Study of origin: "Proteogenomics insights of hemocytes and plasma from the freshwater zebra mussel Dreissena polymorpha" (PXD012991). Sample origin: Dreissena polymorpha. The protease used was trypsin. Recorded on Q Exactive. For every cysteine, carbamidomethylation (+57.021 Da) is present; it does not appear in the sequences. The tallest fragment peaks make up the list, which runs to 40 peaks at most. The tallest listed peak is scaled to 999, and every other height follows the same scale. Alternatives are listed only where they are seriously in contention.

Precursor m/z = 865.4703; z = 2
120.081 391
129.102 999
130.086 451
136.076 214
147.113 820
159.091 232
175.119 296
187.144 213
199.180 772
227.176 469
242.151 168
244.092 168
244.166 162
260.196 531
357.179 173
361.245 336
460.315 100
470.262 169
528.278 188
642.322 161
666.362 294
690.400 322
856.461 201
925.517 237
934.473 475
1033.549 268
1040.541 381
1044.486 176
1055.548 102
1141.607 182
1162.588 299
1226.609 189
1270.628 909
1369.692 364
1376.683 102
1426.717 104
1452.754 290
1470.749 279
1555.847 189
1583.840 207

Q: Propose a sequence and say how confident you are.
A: LLGDALRADDTEVTLK 99%

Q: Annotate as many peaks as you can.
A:
129.102	y1-H2O
130.086	y1-NH3
147.113	y1
199.180	a2
227.176	b2
244.092	internal-GDA
260.196	y2
357.179	internal-LGDA
361.245	y3
460.315	y4
470.262	b5
666.362	y12²⁺
690.400	y6
856.461	precursor-H2O²⁺
925.517	b9
1040.541	b10
1270.628	b12
1369.692	b13
1452.754	b14-H2O
1470.749	b14
1583.840	b15

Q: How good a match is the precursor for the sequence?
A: theoretical_mz=865.4702; error=+0.2 ppm.

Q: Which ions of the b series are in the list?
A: b2, b5, b9, b10, b12, b13, b14 and b15.